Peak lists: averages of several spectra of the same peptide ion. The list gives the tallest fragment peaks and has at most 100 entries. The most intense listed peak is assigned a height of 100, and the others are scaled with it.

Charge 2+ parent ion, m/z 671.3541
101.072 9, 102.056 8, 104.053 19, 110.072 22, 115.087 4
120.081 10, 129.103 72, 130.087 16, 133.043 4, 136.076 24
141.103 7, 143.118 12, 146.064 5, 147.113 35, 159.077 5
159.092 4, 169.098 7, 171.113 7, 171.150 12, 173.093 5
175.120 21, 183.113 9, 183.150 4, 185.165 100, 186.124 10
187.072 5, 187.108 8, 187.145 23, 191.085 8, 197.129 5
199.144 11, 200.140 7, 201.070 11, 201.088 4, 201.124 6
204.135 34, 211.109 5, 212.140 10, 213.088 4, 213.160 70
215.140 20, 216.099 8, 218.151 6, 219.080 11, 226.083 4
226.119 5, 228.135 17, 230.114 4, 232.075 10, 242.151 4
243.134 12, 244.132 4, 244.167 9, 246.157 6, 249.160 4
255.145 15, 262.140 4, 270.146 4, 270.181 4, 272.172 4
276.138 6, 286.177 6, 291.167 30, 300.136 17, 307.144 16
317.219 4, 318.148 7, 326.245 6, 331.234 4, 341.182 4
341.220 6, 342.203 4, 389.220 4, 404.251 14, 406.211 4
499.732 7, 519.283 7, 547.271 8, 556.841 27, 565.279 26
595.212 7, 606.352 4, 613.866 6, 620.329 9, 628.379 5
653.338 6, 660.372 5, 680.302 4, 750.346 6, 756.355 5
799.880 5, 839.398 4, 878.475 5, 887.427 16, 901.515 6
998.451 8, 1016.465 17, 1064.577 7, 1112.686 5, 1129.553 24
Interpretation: IVLEN[+15.9949]HTDISGK
Assignment confidence: 99%
Other candidates: none found
Matched intensity: 47%; Protein match: Magnesium-transporting ATPase, P-type 1 (mgtA, P0ABB8); Residues: 383-394; Species: Escherichia coli; Order taken from the database: I1-V2, N5-H6
Explained peaks: 102.06 Imm-E; 110.07 Imm-H; 129.10 y(1)-H2O; 130.09 y(1)-NH3; 147.11 y(1); 185.17 a(2); 186.12 y(2)-H2O; 187.11 y(2)-NH3; 204.14 y(2); 213.16 b(2); 291.17 y(3); 326.25 b(3); 342.20 int. VLE; 404.25 y(4); 499.73 y(9)-H2O++; 519.28 y(5); 565.28 y(10)++; 620.33 y(6); 887.43 y(8); 998.45 y(9)-H2O; 1016.47 y(9); 1129.55 y(10)

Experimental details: Species sampled: Escherichia coli. The method of fragmentation was HCD.